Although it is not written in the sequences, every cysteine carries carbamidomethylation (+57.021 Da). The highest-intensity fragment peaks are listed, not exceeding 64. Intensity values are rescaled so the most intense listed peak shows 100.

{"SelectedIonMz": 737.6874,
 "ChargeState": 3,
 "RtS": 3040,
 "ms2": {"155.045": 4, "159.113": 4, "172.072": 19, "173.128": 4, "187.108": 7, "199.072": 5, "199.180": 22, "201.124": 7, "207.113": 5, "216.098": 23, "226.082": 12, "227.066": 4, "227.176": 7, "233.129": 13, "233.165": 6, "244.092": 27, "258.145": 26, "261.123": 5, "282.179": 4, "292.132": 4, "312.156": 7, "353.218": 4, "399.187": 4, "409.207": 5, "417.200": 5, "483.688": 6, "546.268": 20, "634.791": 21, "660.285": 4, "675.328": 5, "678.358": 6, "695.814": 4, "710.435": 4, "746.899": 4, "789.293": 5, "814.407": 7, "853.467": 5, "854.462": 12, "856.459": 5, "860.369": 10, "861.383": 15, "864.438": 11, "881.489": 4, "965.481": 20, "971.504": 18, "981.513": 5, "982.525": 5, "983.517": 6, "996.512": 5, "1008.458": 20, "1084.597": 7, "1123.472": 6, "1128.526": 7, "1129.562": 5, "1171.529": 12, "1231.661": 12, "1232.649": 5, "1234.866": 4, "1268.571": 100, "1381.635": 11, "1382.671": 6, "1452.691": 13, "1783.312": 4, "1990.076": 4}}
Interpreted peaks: {"y3 +FDK": 409.207, "y4 +H": 546.268, "y6 +WE": 861.383, "y7 +F": 1008.458, "y8 +Y": 1171.529, "y9 +P": 1268.571, "y9²⁺": 634.791, "y10 +L": 1381.635, "y11 +A": 1452.691, "b2 +NE": 244.092, "b6": 660.285, "b2-H2O": 226.082, "b2-NH3": 227.066, "a2": 216.098, "internal SV-CO": 159.113, "internal LS-CO": 173.128, "internal SV": 187.108, "internal LS": 201.124, "internal PY-CO": 233.129, "internal SVA": 258.145, "internal PY": 261.123, "internal ALP": 282.179, "internal DTLS": 417.200, "internal PYFWEH": 860.369}
Top candidate: NEDTLSVALPYFWEHFDK 0.99
Modifications: none; Molecular formula: C104H143N23O31; Precursor mass error: +3.8 ppm; Share of listed intensity explained: 57%; Cleavages seen: 10 of 17; From protein: Elongation factor 1-gamma (EEF1G, P26641); Protein positions: 299-316; Species: Homo sapiens; Observed mass: 2210.040 Da; Order not shown by the fragments: N1-E2, D3-S6, W13-E14, F16-K18

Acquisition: Species: Homo sapiens. Sample details: run type: fraction series; strain: Hep3B; material: cells; health: hepatocellular carcinoma; method: Q Exactive, data-dependent LC-MS/MS; fraction: fraction 12. Precursors were fragmented using HCD.